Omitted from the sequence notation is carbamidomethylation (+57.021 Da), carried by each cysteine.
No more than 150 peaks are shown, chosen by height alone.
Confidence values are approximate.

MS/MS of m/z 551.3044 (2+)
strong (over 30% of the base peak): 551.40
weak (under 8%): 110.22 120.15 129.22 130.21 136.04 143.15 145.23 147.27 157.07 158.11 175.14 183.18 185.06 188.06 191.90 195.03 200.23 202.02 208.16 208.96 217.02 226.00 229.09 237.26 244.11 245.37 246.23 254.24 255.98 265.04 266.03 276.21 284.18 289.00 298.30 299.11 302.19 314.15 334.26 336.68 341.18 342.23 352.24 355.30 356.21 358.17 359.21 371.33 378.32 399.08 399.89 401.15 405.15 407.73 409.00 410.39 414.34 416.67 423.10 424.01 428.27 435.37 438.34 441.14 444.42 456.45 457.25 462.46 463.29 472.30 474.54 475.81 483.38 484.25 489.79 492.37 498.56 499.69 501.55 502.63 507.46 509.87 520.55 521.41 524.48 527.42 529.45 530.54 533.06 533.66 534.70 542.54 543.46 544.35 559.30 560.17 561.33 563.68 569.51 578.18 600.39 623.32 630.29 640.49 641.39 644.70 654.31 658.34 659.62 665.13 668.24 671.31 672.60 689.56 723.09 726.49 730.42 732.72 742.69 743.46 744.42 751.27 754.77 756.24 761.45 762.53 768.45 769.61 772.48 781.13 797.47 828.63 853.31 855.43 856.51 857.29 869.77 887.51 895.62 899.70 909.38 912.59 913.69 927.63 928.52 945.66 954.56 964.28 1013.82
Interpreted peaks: 175.14 (y1), 246.23 (y2), 359.21 (y3), 472.30 (y4), 543.46 (y5), 658.34 (y6), 407.73 (y7^2), 559.30 (b5), 630.29 (b6), 743.46 (b7), 856.51 (b8), 927.63 (b9), 157.07 (y1-18), 158.11 (y1-17), 797.47 (y7-17), 912.59 (y8-17), 145.23 (a2), 542.54 (p-18^2), 544.35 (y5+i), 560.17 (b5+i), 744.42 (b7+i), 928.52 (b9+i)
Top hit: TADRDALLAR, probability 0.99
Molecular formula: C45H80N16O16 | Theoretical neutral mass: 1100.5938 Da | Error: +0.4 ppm | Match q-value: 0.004 | Measured neutral mass: 1100.594 Da

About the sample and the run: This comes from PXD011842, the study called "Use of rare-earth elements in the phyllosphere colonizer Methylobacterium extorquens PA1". In terms of species, the sample is from Methylorubrum extorquens PA1. The sample: strain: PA1; material: bacterial cells. Digestion of the proteins employed trypsin. Tandem mass spectra were obtained on Orbitrap Fusion by means of HCD fragmentation. The fragment scans are low resolution (about ±0.5 m/z).